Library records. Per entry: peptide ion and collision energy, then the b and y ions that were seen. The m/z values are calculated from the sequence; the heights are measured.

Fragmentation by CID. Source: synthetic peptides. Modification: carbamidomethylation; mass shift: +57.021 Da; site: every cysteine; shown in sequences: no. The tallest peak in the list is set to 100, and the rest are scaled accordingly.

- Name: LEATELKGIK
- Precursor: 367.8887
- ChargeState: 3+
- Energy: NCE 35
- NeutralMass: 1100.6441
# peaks
130.602:1 y2++
147.113:2 y1
243.134:23 b2
279.702:21 y5++
314.171:1 b3
317.218:3 y3
344.224:2 y6++
394.747:4 y7++
421.735:9 b8++
430.266:100 y8++
445.313:2 y4
478.277:2 b9++
494.787:33 y9++
544.261:3 b5
558.397:2 y5

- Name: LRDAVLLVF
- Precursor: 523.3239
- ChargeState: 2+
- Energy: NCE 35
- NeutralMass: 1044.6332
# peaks
166.086:4 y1
265.155:9 y2
378.239:3 y3
385.219:1 b3
391.250:12 b7++
440.784:100 b8++
491.323:3 y4
555.325:4 b5
668.409:6 b6
781.493:28 b7
880.561:15 b8

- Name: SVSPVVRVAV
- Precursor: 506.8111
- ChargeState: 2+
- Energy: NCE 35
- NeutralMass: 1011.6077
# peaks
187.108:10 b2
189.123:2 y2
274.140:14 b3
321.719:1 y6++
370.245:32 y7++
412.753:2 b8++
413.761:100 y8++
444.293:6 y4
448.272:21 b9++
463.295:2 y9++
470.261:2 b5
543.361:5 y5
569.329:3 b6
642.430:3 y6
725.430:2 b7
739.482:32 y7
824.499:4 b8
826.515:33 y8
895.536:4 b9

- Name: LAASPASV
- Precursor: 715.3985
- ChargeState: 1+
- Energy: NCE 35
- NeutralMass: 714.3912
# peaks
205.118:1 y2
256.166:7 b3
276.155:1 y3
343.198:6 b4
373.208:100 y4
440.250:5 b5
460.240:23 y5
511.287:23 b6
531.277:12 y6
598.320:31 b7
602.314:2 y7

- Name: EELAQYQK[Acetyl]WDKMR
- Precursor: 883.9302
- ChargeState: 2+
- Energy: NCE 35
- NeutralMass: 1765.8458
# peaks
259.092:3 b2
306.159:7 y2
372.177:7 b3
434.254:75 y3
443.214:3 b4
453.237:2 y6++
517.266:1 y7++
549.281:29 y4
571.272:3 b5
598.798:9 y8++
662.827:17 y9++
667.307:1 b10++
698.346:40 y10++
731.354:2 b11++
734.336:7 b6
735.361:52 y5
754.888:95 y11++
819.409:30 y12++
862.394:7 b7
905.466:51 y6
1032.500:13 b8
1033.525:56 y7
1196.588:100 y8
1218.579:6 b9
1324.647:31 y9
1333.606:21 b10
1395.684:20 y10
1461.701:1 b11
1508.768:3 y11
1592.741:8 b12

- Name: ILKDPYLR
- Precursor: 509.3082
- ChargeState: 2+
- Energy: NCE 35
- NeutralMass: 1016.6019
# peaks
175.119:2 y1
227.175:11 b2
355.270:5 b3
396.224:91 y6++
452.766:26 y7++
470.297:57 b4
548.319:100 y4
663.346:51 y5
791.441:54 y6
843.497:2 b7
904.525:3 y7

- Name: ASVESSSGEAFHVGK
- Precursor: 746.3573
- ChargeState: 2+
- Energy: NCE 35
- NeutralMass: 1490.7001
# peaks
258.145:5 b3
303.203:23 y3
387.187:10 b4
422.719:10 y8++
440.262:47 y4
466.235:5 y9++
474.219:7 b5
509.751:4 y10++
553.267:25 y11++
561.251:6 b6
587.330:38 y5
595.260:4 b12++
617.789:62 y12++
648.284:25 b7
658.367:67 y6
667.323:72 y13++
673.305:15 b14++
705.305:16 b8
710.839:26 y14++
787.410:19 y7
834.348:14 b9
844.431:85 y8
905.385:7 b10
931.463:78 y9
1018.495:74 y10
1052.453:21 b11
1105.527:100 y11
1189.512:42 b12
1234.570:32 y12
1288.580:77 b13
1333.638:2 y13
1345.602:20 b14

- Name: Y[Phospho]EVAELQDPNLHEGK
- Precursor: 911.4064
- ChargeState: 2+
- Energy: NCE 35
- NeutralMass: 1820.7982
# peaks
333.177:2 y3
373.080:13 b2
455.225:2 y8++
470.236:6 y4
472.148:6 b3
519.254:5 y9++
543.185:8 b4
575.796:3 y10++
583.320:6 y5
640.318:3 y11++
672.228:15 b5
675.836:10 y12++
697.363:3 y6
725.370:17 y13++
745.322:5 b12++
785.312:14 b6
789.892:2 y14++
794.416:100 y7
809.843:2 b13++
838.354:9 b14++
1028.397:35 b8
1037.501:20 y9
1125.450:1 b9
1150.585:34 y10
1239.493:1 b10
1279.628:15 y11
1350.665:11 y12
1352.577:4 b11
1489.636:4 b12
1618.678:5 b13
1675.700:2 b14

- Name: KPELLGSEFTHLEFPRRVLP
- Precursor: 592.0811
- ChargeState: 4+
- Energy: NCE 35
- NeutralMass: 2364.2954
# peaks
226.155:4 b2
338.535:1 y8+++
369.243:1 y6++
421.916:20 y10+++
442.777:20 y7++
455.598:7 y11+++
468.282:3 b4
484.324:1 y4
504.621:8 y12+++
507.298:13 y8++
543.615:2 b14+++
547.635:5 y13+++
551.793:3 b10++
563.840:23 y9++
576.646:9 y14+++
581.366:5 b5
595.653:3 y15+++
620.322:4 b11++
628.000:3 b16+++
632.370:44 y10++
633.348:22 y16+++
638.387:4 b6
671.042:12 y17+++
676.864:2 b12++
680.034:2 b17+++
682.893:22 y11++
714.057:5 y18+++
725.419:5 b7
741.385:10 b13++
746.407:100 y19+++
750.751:2 b19+++
756.428:39 y12++
814.920:2 b14++
820.949:12 y13++
854.462:10 b8
864.465:9 y14++
884.547:7 y7
892.976:45 y15++
941.497:2 b16++
949.518:19 y16++
1001.530:3 b9
1006.060:17 y17++
1070.581:3 y18++
1102.578:2 b10

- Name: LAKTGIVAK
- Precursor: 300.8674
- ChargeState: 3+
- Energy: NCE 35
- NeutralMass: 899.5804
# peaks
109.579:1 y2++
147.113:4 y1
157.115:5 b3++
159.113:5 y3++
185.128:7 b2
215.655:3 y4++
218.150:6 y2
236.150:2 b5++
244.166:1 y5++
292.692:19 b6++
294.689:9 y6++
317.218:18 y3
342.226:4 b7++
358.737:19 y7++
377.745:3 b8++
394.255:100 y8++
414.271:1 b4
471.293:2 b5
584.377:1 b6

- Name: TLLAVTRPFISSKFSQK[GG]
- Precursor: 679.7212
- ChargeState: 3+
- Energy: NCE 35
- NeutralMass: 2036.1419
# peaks
215.139:6 b2
261.156:4 y1
328.223:5 b3
376.208:1 y5++
389.214:1 y2
399.260:5 b4
419.725:1 y6++
426.769:1 b8++
463.241:1 y7++
476.246:1 y3
498.329:4 b5
500.303:2 b9++
519.783:5 y8++
556.845:3 b10++
599.376:3 b6
600.361:2 b11++
623.315:6 y4
641.843:29 y10++
643.877:5 b12++
719.894:8 y11++
751.410:3 y5
755.477:4 b7
770.418:17 y12++
781.459:3 b14++
819.952:20 y13++
824.975:4 b15++
838.442:2 y6
852.530:2 b8
855.470:32 y14++
889.004:10 b16++
912.012:100 y15++
925.474:5 y7
968.554:1 y16++
999.599:2 b9
1038.558:1 y8
1112.683:2 b10

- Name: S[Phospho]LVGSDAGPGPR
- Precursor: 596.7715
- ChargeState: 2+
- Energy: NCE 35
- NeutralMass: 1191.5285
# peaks
272.172:3 y2
281.090:6 b2
380.158:70 b3
426.246:21 y4
437.180:6 b4
456.730:25 y10++
483.267:25 y5
513.272:1 y11++
524.212:5 b5
554.305:15 y6
639.239:4 b6
669.331:28 y7
710.276:2 b7
756.363:20 y8
813.385:100 y9
912.453:12 y10
921.371:1 b10

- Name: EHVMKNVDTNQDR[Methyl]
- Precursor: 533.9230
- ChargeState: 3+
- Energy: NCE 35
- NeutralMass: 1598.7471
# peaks
189.135:4 y1
249.112:18 b4++
267.109:5 b2
273.635:1 y4++
304.162:4 y2
324.159:4 y5++
366.177:4 b3
381.672:3 y6++
419.716:2 b7++
431.207:1 y7++
432.220:7 y3
477.229:3 b8++
488.228:3 y8++
497.218:4 b4
527.753:100 b9++
546.263:8 y4
552.276:13 y9++
584.774:2 b10++
617.796:23 y10++
625.313:1 b5
647.311:16 y5
648.804:1 b11++
667.330:53 y11++
706.317:3 b12++
735.860:2 y12++
762.338:13 y6
861.406:1 y7
975.449:2 y8